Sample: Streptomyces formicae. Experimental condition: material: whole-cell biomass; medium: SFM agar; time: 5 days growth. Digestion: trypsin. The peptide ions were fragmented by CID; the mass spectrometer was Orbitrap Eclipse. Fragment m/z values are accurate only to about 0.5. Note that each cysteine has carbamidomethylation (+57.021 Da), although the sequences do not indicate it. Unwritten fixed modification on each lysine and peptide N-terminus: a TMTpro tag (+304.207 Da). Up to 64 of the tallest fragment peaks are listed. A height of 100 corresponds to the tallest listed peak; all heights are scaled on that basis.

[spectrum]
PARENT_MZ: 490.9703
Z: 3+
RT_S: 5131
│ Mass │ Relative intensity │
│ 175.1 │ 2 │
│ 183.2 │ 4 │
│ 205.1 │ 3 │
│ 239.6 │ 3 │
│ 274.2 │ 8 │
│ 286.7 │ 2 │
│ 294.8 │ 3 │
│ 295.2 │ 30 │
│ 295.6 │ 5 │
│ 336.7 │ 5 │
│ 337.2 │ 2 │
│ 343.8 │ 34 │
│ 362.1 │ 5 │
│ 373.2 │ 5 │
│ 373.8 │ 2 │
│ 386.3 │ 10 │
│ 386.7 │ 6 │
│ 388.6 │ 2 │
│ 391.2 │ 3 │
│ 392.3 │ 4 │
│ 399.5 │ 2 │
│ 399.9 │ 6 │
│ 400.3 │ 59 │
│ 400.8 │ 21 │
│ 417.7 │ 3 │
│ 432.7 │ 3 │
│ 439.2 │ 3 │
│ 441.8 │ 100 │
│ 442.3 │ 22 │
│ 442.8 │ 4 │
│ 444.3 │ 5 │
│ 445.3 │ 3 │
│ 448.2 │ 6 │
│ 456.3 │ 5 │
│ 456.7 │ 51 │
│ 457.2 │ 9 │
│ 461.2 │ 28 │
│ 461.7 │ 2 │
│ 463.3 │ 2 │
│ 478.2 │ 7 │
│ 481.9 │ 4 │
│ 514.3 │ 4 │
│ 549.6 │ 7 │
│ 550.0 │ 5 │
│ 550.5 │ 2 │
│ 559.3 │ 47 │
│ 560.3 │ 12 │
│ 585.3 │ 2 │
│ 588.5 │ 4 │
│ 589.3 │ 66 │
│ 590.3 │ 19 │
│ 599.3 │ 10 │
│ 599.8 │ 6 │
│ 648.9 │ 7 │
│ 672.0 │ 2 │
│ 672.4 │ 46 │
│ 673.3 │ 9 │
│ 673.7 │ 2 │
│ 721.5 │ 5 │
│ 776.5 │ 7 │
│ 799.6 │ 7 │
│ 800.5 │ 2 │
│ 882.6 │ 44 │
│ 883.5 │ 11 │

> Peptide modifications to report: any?
Negative.

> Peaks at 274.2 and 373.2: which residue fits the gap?
The step is 99.0; valine (V) has residue mass 99.1 and matches it.

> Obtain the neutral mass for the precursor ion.
Mass (neutral) 1469.889 Da, computed as (m/z − 1.00728) × 3.

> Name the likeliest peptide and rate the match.
* GVQPLLDAVVR	high

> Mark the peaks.
175.1 y1+, 274.2 y2+, 373.2 y3+, 444.3 y4+, 559.3 y5+, 672.4 y6+, 336.7 y6++, 882.6 y8+, 441.8 y8++, 362.1 b1+, 461.2 b2+, 589.3 b3+, 295.2 b3++, 343.8 b4++, 799.6 b5+, 400.3 b5++, 456.7 b6++, 514.3 b7++, 550.0 b8++, 599.3 b9++, 648.9 b10++, 560.3 y5+ isotope, 590.3 b3+ isotope, 673.3 y6+ isotope, 800.5 b5+ isotope, 883.5 y8+ isotope

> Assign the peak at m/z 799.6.
The identity of the m/z 799.6 peak is b5+: the first 5 residues (GVQPL), charge 1+.

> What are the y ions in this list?
y1, y2, y3, y4, y5, y6 and y8.

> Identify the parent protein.
Elongation factor G (fusA, A0ABY3WDV1), residues 279 to 289.